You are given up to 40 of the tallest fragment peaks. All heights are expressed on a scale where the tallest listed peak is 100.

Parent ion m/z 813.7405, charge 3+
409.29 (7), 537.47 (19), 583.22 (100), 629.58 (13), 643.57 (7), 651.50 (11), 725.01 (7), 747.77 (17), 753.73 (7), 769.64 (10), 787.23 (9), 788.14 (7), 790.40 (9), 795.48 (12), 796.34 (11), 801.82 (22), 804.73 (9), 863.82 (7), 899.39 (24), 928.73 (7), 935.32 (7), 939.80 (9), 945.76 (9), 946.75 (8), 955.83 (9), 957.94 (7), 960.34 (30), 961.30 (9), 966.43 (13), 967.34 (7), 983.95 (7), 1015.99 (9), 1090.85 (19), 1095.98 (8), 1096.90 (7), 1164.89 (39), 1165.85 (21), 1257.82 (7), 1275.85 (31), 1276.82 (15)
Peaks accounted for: y11 2+ = 583.22 | y11 = 1164.89 | b12 = 1275.85 | y17 2+ = 899.39 | y11 isotope = 1165.85 | b12 isotope = 1276.82 | b12-H2O 2+ = 629.58 | y7 = 769.64 | y15 2+ = 790.40 | y9 = 939.80 | y18 2+ = 955.83 | b6 = 643.57 | y16 2+ = 863.82 | b12-H2O = 1257.82
Best hit: TLDEAIAM[+15.9949]NNSVPQGLSSSIFTK
Confidence in the match: very likely, 90%
Formula: C104H171N27O38S | Monoisotopic mass: 2438.1999 Da | Precursor error: -0.1 ppm | Cleavages seen: 7 of 22 | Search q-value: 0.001

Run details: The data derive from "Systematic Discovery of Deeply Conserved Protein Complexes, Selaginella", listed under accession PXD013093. The specimen is from Selaginella moellendorffii. The sample: run type: fraction series; material: green tissue; extract: native protein extract, size exclusion chromatography; fraction: SEC fraction 20. Digest: trypsin. Recorded on Orbitrap Fusion Lumos. The fragment scans are low resolution (about ±0.5 m/z).